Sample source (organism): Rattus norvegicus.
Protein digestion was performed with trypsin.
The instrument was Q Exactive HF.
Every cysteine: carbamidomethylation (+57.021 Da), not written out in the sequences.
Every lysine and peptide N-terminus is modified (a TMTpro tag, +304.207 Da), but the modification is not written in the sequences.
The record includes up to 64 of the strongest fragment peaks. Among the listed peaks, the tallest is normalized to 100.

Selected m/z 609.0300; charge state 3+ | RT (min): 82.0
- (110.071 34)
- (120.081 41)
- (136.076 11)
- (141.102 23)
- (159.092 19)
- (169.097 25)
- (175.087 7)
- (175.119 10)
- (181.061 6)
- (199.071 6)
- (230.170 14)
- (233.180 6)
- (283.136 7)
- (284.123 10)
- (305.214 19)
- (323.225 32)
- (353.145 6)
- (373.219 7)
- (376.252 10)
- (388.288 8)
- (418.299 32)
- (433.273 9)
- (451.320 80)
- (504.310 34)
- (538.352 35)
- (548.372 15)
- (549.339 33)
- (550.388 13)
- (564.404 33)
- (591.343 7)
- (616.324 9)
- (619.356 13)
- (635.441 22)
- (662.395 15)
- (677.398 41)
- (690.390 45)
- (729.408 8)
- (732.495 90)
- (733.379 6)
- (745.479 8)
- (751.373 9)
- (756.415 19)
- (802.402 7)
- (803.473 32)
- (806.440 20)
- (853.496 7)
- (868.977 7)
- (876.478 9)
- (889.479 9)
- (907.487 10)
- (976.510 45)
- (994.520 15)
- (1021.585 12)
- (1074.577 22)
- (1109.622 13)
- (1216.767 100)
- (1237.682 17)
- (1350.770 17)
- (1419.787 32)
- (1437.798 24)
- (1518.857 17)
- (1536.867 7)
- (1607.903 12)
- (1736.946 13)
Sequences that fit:
#1 IMQETSVPALK: 99%
Modified residues: only the fixed ones | Molecular formula: C69[13C]14H143N15[15N]4O23S | Calculated monoisotopic mass: 1824.0676 Da | Precursor error: +0.3 ppm | Explained intensity: 34% | Backbone bonds with an ion: 10 of 10 | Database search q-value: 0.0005 | Protein match: Nuclear FMR1 interacting protein 2 (Nufip2, D3ZC82) | Protein positions: 244-254 | Neutral mass: 1824.068 Da | Residues the ladder does not order: none
Labelled peaks:
- y4, 732.495
- y1, 451.320
- b6-H2O, 976.510
- b3, 677.398
- b2, 549.339
- y2, 564.404
- b1, 418.299
- y3, 635.441
- b4, 806.440
- tag ion, 305.214
- b6, 994.520
- b5, 907.487
- b5-H2O, 889.479
Likely co-fragmented peptide: AQSCPTFLCALPR/3 at m/z 608.99, with y1 175.119, b2 504.310, b3 591.343, y5 616.324, y6 729.408, b4 751.373, y7 876.478, y9 1074.577